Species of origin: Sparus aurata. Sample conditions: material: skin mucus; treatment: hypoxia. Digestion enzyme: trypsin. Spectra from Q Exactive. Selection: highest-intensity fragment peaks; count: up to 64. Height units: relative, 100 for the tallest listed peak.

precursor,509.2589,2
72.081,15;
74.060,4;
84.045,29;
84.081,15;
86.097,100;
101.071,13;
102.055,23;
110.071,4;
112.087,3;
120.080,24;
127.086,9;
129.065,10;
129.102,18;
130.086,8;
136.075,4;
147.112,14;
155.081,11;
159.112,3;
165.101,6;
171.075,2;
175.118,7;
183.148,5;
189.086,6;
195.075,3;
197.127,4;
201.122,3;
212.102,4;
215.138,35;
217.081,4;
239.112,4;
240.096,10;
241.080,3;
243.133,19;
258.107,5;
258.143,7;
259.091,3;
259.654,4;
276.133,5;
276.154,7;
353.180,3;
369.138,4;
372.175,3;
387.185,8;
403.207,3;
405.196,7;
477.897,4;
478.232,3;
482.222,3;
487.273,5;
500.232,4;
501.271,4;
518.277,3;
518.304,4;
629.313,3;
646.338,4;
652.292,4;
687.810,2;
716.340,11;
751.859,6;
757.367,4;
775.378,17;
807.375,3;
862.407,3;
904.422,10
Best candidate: LEEQIEEK - 99%
PTMs: none | Precursor error: +0.6 ppm | Share of listed intensity explained: 65% | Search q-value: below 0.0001 | Measured neutral mass: 1016.503 Da | Order taken from the database: none
Fragment annotation:
- y_1, 147.112
- y_2, 276.154
- y_3, 405.196
- y_4, 518.277
- y_5, 646.338
- y_6, 775.378
- y_7, 904.422
- b_2, 243.133
- b_3, 372.175
- b_4, 500.232
- y_1-H2O, 129.102
- y_1-NH3, 130.086
- y_2-H2O, 258.143
- y_3-H2O, 387.185
- y_5-NH3, 629.313
- y_6-H2O, 757.367
- b_4-H2O, 482.222
- a_2, 215.138
- int. EQ-H2O, 240.096
- int. EE-H2O, 241.080
- int. EQ, 258.107
- int. EE, 259.091
- imm E-H2O, 84.045
- imm K-NH3, 84.081
- imm L/I, 86.097
- imm Q, 101.071
- imm E, 102.055